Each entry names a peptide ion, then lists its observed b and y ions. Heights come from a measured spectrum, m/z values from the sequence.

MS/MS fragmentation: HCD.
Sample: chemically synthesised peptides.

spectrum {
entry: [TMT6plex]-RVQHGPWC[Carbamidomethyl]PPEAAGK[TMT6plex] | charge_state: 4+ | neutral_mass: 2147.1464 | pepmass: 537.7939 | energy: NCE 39
#m/e,rel_int,annotation
250.824,30,b4+++
252.671,10,y3++
269.831,50,b5+++
307.203,40,b3++
364.208,60,b7+++
375.732,140,b4++
376.276,260,y1
386.271,100,b1
401.237,70,y6++
404.243,639,b5++
417.552,60,b8+++
433.297,999,y2
449.763,100,y7++
452.769,310,b6++
485.340,40,b2
504.334,529,y3
545.809,330,b7++
575.371,519,y4
625.824,120,b8++
674.351,20,b9++
704.414,170,y5
750.457,80,b4
801.467,180,y6
807.479,130,b5
898.520,20,y7
904.531,20,b6
1090.611,30,b7
}

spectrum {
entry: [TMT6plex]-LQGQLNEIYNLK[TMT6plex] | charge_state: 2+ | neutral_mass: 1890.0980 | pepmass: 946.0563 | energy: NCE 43
#m/e,rel_int,annotation
343.254,999,b1
376.276,919,y1
471.313,699,b2
489.360,400,y2
528.334,380,b3
603.403,360,y3
656.393,779,b4
766.466,340,y4
769.477,270,b5
879.550,130,y5
883.520,350,b6
1008.593,60,y6
1012.562,549,b7
1122.636,90,y7
1125.646,180,b8
1235.720,50,y8
1288.710,60,b9
1402.753,70,b10
1420.800,30,y10
}

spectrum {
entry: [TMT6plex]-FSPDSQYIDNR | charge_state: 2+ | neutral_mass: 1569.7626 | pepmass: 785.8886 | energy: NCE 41
#m/e,rel_int,annotation
175.119,350,y1
289.162,999,y2
377.239,290,b1
404.189,90,y3
464.271,200,b2
517.273,70,y4
676.350,230,b4
680.336,20,y5
763.382,80,b5
891.441,130,b6
895.427,130,y7
1054.504,40,b7
1107.506,30,y9
1194.539,30,y10
}

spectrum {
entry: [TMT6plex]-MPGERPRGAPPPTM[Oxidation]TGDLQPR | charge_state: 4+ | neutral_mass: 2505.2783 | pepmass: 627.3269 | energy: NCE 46
#m/e,rel_int,annotation
175.119,400,y1
272.172,480,y2
351.866,210,b7+++
361.211,569,b1
370.873,210,b8+++
394.552,150,b9+++
400.230,120,y3
400.718,100,b5++
426.903,879,b10+++
449.244,30,b6++
458.263,40,b2
459.254,609,b11+++
491.605,50,b12+++
513.314,999,y4
525.287,50,b13+++
527.295,60,b7++
555.806,90,b8++
591.324,90,b9++
628.341,260,y5
639.851,40,b10++
644.328,200,b4
685.363,380,y6
688.377,60,b11++
786.410,280,y7
787.427,150,b13++
805.409,70,y15++
1166.591,30,b20++
}

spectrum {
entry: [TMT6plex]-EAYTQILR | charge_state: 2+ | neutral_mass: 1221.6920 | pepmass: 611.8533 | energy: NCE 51
#m/e,rel_int,annotation
175.119,809,y1
288.203,100,y2
359.213,679,b1
401.287,40,y3
430.250,999,b2
529.346,30,y4
593.313,709,b3
630.393,30,y5
694.361,270,b4
793.457,20,y6
822.419,90,b5
864.494,50,y7
}

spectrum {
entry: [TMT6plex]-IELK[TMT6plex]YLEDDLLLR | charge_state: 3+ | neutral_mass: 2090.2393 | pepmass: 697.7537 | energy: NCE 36
#m/e,rel_int,annotation
175.119,390,y1
288.203,30,y2
343.254,110,b1
401.287,30,y3
471.823,160,b4++
472.297,140,b2
514.371,480,y4
553.355,150,b5++
585.381,50,b3
609.897,130,b6++
629.398,260,y5
674.418,110,b7++
731.932,290,b8++
744.425,90,y6
753.940,70,y10++
789.445,999,b9++
810.482,120,y11++
845.987,400,b10++
873.468,80,y7
875.003,180,y12++
902.529,240,b11++
959.071,130,b12++
986.552,80,y8
1149.615,100,y9
1462.856,10,b8
}

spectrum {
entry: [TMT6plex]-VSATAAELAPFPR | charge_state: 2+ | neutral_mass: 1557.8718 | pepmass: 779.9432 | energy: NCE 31
#m/e,rel_int,annotation
175.119,70,y1
272.172,140,y2
329.239,689,b1
416.271,270,b2
419.240,20,y3
487.308,230,b3
516.293,260,y4
587.330,130,y5
588.355,210,b4
659.393,220,b5
700.414,470,y6
730.430,220,b6
829.457,110,y7
859.472,639,b7
900.494,180,y8
971.531,220,y9
972.556,400,b8
1043.593,589,b9
1072.579,290,y10
1140.646,10,b10
1143.616,220,y11
1230.648,999,y12
1287.715,110,b11
}